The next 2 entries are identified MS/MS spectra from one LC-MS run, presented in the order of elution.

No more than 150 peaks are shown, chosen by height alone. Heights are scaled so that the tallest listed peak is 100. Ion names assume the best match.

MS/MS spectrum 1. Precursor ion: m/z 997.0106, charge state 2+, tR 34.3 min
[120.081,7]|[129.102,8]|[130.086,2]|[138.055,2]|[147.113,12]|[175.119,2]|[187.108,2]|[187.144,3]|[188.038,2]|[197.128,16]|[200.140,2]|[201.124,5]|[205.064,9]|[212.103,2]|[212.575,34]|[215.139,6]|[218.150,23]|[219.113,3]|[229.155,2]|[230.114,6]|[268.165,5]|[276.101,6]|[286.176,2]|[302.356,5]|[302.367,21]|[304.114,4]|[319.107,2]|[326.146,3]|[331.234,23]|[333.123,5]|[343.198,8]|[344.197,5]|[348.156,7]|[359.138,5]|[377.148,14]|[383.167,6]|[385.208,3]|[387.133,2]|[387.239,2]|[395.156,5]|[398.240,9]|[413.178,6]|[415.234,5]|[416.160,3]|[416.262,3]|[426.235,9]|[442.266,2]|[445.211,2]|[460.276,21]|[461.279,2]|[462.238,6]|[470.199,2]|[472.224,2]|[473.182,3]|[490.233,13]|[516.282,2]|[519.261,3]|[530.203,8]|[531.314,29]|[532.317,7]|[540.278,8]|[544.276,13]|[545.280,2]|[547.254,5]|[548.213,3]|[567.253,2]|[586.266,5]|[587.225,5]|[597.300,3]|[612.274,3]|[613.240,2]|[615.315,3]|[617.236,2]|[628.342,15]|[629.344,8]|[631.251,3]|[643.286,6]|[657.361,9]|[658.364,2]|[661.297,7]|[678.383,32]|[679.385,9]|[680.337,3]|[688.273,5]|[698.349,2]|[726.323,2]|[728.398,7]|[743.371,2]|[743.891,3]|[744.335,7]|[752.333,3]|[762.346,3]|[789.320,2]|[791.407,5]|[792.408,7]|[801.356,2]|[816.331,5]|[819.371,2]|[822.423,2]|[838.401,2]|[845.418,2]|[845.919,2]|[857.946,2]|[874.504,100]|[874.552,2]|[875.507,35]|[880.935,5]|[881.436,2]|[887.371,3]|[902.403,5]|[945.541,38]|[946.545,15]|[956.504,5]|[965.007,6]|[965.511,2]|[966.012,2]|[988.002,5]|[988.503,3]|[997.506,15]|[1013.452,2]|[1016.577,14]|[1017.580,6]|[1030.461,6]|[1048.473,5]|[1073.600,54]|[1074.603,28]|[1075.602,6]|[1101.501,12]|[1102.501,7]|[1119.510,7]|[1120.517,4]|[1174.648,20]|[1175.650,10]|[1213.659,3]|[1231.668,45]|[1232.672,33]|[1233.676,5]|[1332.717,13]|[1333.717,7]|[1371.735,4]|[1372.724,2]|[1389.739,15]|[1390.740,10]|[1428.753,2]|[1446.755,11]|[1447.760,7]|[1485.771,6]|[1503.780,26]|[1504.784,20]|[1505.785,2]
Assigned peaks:
147.113 y1
218.150 y2
331.234 y3
460.276 y4
531.314 y5
678.383 y6
874.504 y8
945.541 y9
1016.577 y10
1073.600 y11
1174.648 y12
1231.668 y13
1332.717 y14
1389.739 y15
1446.755 y16
1503.780 y17
215.139 b2
286.176 b3
343.198 b4
490.233 b5
547.254 b6
661.297 b8
762.346 b9
819.371 b10
1048.473 b13
1119.510 b14
129.102 y1-H2O
130.086 y1-NH3
200.140 y2-H2O
201.124 y2-NH3
442.266 y4-H2O
1213.659 y13-H2O
1371.735 y15-H2O
1428.753 y16-H2O
1485.771 y17-H2O
845.418 y19-H2O^2
880.935 y20-H2O^2
197.128 b2-H2O
268.165 b3-H2O
426.235 b5-CH4SO
472.224 b5-H2O
540.278 b7-CH4SO
586.266 b7-H2O
597.300 b8-CH4SO
643.286 b8-H2O
698.349 b9-CH4SO
744.335 b9-H2O
801.356 b10-H2O
902.403 b11-H2O
1030.461 b13-H2O
1101.501 b14-H2O
187.144 a2
462.238 a5
519.261 a6
965.007 parent-CH4SO^2
988.002 parent-H2O^2
205.064 internal GM[Oxidation]
212.103 internal TAG-H2O
219.113 internal FA
230.114 internal TAG
276.101 internal AGM[Oxidation]
319.107 internal GM[Oxidation]GG
333.123 internal AGM[Oxidation]G
344.197 internal PVF
348.156 internal FAE
377.148 internal TAGM[Oxidation]
385.208 internal AEIA
415.234 internal APVF
544.276 internal PVFAE
657.361 internal PVFAEI
120.081 Imm-F
461.279 y4 isotope
532.317 y5 isotope
545.280 internal PVFAE isotope
658.364 internal PVFAEI isotope
679.385 y6 isotope
845.919 y19-H2O^2 isotope
875.507 y8 isotope
881.436 y20-H2O^2 isotope
946.545 y9 isotope
965.511 parent-CH4SO^2 isotope
966.012 parent-CH4SO^2 2nd isotope
988.503 parent-H2O^2 isotope
1017.580 y10 isotope
1074.603 y11 isotope
1075.602 y11 2nd isotope
1102.501 b14-H2O isotope
1120.517 b14 isotope
1175.650 y12 isotope
1232.672 y13 isotope
1233.676 y13 2nd isotope
1333.717 y14 isotope
1390.740 y15 isotope
1447.760 y16 isotope
1504.784 y17 isotope
1505.785 y17 2nd isotope
Match: ITAGM[Oxidation]GGGTGTGAAPVFAEIAK
Estimated confidence: confident, 99%
Molecular formula: C86H141N23O29S | Calculated monoisotopic mass: 1991.9986 Da | Intensity explained: 79% | Order taken from the database: I1-T2, P15-V16

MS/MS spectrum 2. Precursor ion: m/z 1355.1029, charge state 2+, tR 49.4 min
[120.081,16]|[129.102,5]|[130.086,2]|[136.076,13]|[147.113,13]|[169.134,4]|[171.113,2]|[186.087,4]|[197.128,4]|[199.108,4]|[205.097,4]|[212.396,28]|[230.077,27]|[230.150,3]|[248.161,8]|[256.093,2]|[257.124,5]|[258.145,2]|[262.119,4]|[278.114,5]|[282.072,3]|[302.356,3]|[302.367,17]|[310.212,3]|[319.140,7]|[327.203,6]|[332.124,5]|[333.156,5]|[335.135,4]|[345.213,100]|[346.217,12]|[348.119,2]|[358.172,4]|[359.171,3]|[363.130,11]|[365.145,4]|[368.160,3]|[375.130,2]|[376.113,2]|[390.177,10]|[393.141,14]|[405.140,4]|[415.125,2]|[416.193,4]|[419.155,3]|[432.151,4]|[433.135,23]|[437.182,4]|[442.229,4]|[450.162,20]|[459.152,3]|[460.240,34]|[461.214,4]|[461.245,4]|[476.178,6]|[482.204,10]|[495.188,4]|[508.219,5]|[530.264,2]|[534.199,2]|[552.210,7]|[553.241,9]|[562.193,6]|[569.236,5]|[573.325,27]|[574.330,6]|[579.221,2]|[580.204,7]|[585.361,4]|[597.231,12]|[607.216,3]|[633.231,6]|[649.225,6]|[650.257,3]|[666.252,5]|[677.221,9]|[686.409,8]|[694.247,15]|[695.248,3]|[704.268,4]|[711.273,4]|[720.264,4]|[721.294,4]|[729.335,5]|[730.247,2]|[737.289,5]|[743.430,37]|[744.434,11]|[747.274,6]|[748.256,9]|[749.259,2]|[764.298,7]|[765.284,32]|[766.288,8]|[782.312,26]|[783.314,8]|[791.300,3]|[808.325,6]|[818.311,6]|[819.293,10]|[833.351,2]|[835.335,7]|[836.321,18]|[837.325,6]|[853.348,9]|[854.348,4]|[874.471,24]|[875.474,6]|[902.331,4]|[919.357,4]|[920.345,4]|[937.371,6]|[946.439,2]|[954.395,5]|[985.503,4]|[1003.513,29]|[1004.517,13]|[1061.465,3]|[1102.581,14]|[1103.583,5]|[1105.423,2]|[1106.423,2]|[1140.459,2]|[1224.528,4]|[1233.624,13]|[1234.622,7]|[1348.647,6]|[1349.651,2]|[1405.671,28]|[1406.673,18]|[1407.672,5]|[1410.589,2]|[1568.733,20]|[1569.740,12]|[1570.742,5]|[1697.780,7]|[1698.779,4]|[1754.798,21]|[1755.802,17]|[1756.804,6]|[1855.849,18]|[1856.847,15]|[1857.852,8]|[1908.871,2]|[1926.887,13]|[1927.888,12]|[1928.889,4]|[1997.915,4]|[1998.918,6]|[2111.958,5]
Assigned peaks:
147.113 y1
248.161 y2
345.213 y3
460.240 y4
573.325 y5
686.409 y6
743.430 y7
874.471 y8
1003.513 y9
1102.581 y10
1233.624 y11
1348.647 y12
1405.671 y13
1568.733 y14
1697.780 y15
1754.798 y16
1855.849 y17
1926.887 y18
1997.915 y19
2111.958 y20
230.077 b2
393.141 b3
450.162 b4
597.231 b5
711.273 b6
782.312 b7
853.348 b8
954.395 b9
1140.459 b11
129.102 y1-H2O
130.086 y1-NH3
230.150 y2-H2O
327.203 y3-H2O
442.229 y4-H2O
985.503 y9-H2O
1908.871 y18-H2O
375.130 b3-H2O
376.113 b3-NH3
432.151 b4-H2O
433.135 b4-NH3
579.221 b5-H2O
580.204 b5-NH3
694.247 b6-NH3
764.298 b7-H2O
765.284 b7-NH3
835.335 b8-H2O
836.321 b8-NH3
937.371 b9-NH3
365.145 a3
569.236 a5
171.113 internal GI
186.087 internal NA
199.108 internal PT
205.097 internal GF
257.124 internal NAA
262.119 internal FN
278.114 internal NY
319.140 internal GFN
333.156 internal FNA
335.135 internal NYG
358.172 internal NAAT
368.160 internal YGF
390.177 internal GFNA
482.204 internal NYGF
120.081 Imm-F
136.076 Imm-Y
346.217 y3 isotope
461.245 y4 isotope
574.330 y5 isotope
695.248 b6-NH3 isotope
744.434 y7 isotope
766.288 b7-NH3 isotope
783.314 b7 isotope
837.325 b8-NH3 isotope
854.348 b8 isotope
875.474 y8 isotope
1004.517 y9 isotope
1103.583 y10 isotope
1234.622 y11 isotope
1349.651 y12 isotope
1406.673 y13 isotope
1407.672 y13 2nd isotope
1569.740 y14 isotope
1570.742 y14 2nd isotope
1698.779 y15 isotope
1755.802 y16 isotope
1756.804 y16 2nd isotope
1856.847 y17 isotope
1857.852 y17 2nd isotope
1927.888 y18 isotope
1928.889 y18 2nd isotope
1998.918 y19 isotope
Match: DNYGFNAATGEYGDMVEMGILDPTK selected as M+1
Estimated confidence: confident, 99%
Molecular formula: C117H174N28O42S2 | Calculated monoisotopic mass: 2707.1782 Da | Intensity explained: 78% | Order taken from the database: D1-N2

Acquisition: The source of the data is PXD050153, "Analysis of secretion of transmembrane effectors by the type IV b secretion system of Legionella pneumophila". Biological source: Legionella pneumophila. Sucrose gradient membrane fractionation into 12 fractions, optional 8 M urea extraction, SDS-PAGE, in-gel trypsin/chymotrypsin digestion; Easy-nLC 1200 reversed phase 57 or 87 min gradient, Q Exactive HF data-dependent HCD. Proteins were proteolysed with trypsin. For these spectra the fragmentation method was HCD.